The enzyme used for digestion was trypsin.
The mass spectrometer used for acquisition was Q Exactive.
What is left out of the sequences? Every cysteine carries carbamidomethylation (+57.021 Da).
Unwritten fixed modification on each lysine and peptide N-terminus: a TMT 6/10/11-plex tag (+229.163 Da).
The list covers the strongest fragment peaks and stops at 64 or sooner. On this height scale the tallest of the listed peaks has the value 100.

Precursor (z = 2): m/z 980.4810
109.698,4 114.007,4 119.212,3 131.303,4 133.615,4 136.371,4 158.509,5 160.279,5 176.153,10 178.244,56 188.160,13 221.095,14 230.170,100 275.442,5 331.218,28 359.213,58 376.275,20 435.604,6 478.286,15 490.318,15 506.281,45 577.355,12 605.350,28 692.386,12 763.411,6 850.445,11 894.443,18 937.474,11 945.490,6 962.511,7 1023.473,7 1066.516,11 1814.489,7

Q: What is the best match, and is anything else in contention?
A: EFVSSDESSSGENK (high)

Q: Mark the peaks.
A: y1 (376.28), y2 (490.32), y5 (763.41), y6 (850.45), y7 (937.47), y8 (1066.52), b1 (359.21), b2 (506.28), b3 (605.35), b4 (692.39), b6 (894.44), b7 (1023.47), a1 (331.22), a2 (478.29), a3 (577.36), cleaved tag (230.17)

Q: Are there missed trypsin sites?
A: None.

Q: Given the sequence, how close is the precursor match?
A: m/z calculated: 980.4810. Resulting error: 0.0 ppm.